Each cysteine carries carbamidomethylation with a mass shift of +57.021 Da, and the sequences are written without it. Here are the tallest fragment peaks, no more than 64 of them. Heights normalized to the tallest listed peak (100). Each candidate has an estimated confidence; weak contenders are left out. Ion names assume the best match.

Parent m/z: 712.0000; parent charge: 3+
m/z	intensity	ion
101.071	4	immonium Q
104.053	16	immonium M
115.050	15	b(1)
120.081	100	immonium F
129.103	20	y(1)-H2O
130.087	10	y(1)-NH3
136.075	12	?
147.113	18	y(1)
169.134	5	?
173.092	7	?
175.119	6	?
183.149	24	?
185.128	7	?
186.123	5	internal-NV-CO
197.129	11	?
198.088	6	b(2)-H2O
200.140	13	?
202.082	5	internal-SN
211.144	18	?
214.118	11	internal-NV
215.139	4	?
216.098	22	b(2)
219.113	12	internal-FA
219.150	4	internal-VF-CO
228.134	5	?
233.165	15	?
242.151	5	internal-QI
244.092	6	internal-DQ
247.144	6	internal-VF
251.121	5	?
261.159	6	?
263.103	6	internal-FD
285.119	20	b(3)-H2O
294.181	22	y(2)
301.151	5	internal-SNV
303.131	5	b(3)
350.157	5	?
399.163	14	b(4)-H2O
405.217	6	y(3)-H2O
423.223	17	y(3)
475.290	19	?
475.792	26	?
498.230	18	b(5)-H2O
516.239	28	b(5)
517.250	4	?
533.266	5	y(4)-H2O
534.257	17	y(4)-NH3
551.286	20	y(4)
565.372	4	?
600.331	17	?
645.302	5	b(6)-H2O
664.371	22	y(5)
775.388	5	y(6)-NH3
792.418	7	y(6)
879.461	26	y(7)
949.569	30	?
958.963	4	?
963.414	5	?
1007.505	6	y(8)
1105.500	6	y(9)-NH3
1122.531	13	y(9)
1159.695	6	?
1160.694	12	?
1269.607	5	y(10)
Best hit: [Carbamyl]-ATSNVFAMFDQSQIQEFK
Match probability: 0.99
Other candidates: none in contention
PTMs: carbamylation on the N-terminus; Theoretical neutral mass: 2132.9837 Da; Mass error: -2.6 ppm; Explained intensity: 67%; Observed mass: 2132.978 Da; Order not fixed by the main ion series: N4-V5, F6-M8

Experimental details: Material from Homo sapiens was analysed. The sample: material: prostate tissue, FFPE radical prostatectomy; method: Super-SILAC spike-in standard, Q Exactive; extract: whole cell protein extract, FASP digest, SAX fractionation. Digest: trypsin. Precursors were fragmented using HCD.